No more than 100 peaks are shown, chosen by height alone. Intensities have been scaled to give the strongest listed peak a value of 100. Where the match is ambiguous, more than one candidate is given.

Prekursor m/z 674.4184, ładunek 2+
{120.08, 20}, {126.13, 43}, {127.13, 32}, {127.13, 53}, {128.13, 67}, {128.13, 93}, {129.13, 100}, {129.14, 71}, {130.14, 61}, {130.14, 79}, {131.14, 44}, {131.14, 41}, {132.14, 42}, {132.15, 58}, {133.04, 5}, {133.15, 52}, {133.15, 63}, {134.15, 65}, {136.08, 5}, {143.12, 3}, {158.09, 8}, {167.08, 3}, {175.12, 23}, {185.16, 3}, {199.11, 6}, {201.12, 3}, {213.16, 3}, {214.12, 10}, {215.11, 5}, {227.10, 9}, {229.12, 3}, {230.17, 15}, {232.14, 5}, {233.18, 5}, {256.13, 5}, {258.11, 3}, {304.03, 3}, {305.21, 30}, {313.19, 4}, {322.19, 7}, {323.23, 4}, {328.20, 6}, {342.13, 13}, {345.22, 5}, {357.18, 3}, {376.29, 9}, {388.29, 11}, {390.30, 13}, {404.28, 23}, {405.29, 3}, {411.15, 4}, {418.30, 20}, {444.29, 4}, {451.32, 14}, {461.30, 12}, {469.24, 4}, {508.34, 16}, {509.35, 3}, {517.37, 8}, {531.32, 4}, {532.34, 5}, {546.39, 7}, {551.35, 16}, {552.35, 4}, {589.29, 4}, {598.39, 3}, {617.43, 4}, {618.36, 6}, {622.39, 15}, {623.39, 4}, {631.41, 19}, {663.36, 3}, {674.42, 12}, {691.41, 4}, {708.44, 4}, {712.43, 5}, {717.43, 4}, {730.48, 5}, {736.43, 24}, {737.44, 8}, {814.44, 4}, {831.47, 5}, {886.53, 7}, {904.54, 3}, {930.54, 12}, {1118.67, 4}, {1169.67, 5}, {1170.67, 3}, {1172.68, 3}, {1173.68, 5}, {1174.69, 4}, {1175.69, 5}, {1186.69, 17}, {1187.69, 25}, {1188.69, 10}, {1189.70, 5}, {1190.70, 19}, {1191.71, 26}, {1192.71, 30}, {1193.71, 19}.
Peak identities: 175.12 = y1 +R, 232.14 = y2 +G, 345.22 = y3 +L, 444.29 = y4 +V, 531.32 = y5 +S, 618.36 = y6 +S, 717.43 = y7 +V, 831.47 = y8 +N, 930.54 = y9 +V, 418.30 = b1 +(tmtpro)-I, 517.37 = b2 +V, 631.41 = b3 +N, 730.48 = b4 +V, 904.54 = b6 +SS, 158.09 = y1-NH3, 215.11 = y2-NH3, 328.20 = y3-NH3, 814.44 = y8-NH3, 886.53 = b6-H2O, 390.30 = a1, 674.42 = p++, 313.19 = VNV internal, 305.21 = cleaved tag, 126.13 = tag reporter, 127.13 = tag reporter, 127.13 = tag reporter, 128.13 = tag reporter, 128.13 = tag reporter, 129.13 = tag reporter, 129.14 = tag reporter, 130.14 = tag reporter, 130.14 = tag reporter, 131.14 = tag reporter, 131.14 = tag reporter, 132.14 = tag reporter, 132.15 = tag reporter, 133.15 = tag reporter, 133.15 = tag reporter, 134.15 = tag reporter
Best match: (tmtpro)-IVNVSSVLGR
Confidence: 99%
Molecular formula: C53[13C]7H107N15[15N]2O17; Matched intensity: 69%; Neutral mass: 1346.822 Da

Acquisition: Sample source (organism): Rattus norvegicus. Proteolytic enzyme: trypsin. Precursors were fragmented using HCD; instrument: Q Exactive HF.